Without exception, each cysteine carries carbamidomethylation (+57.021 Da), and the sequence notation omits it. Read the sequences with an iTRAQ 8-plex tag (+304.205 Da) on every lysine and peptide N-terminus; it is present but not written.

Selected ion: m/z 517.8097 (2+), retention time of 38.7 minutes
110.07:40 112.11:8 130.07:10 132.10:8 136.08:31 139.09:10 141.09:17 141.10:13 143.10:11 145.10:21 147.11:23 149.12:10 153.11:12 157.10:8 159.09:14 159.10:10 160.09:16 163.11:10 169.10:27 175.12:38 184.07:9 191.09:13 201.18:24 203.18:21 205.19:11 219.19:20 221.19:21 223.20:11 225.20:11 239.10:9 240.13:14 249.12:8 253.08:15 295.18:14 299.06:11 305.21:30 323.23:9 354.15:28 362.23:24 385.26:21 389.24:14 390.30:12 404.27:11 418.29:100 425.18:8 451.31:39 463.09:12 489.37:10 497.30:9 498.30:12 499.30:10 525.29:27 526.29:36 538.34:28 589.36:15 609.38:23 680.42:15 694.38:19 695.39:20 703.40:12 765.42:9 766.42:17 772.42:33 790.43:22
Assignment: GGVAGGSIL, 80%
Labelled peaks: y1 at 132.10; b1 at 362.23; y4 at 389.24; b4 at 589.36; b6 at 703.40; b7-H2O at 772.42; b7 at 790.43

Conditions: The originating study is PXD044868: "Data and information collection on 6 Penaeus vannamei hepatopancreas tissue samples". The material is from Penaeus vannamei. The sample: material: hepatopancreas; treatment: white spot syndrome virus infection; time: 12 h post infection. Peptides were produced with trypsin as the protease. Acquired on Q Exactive HF.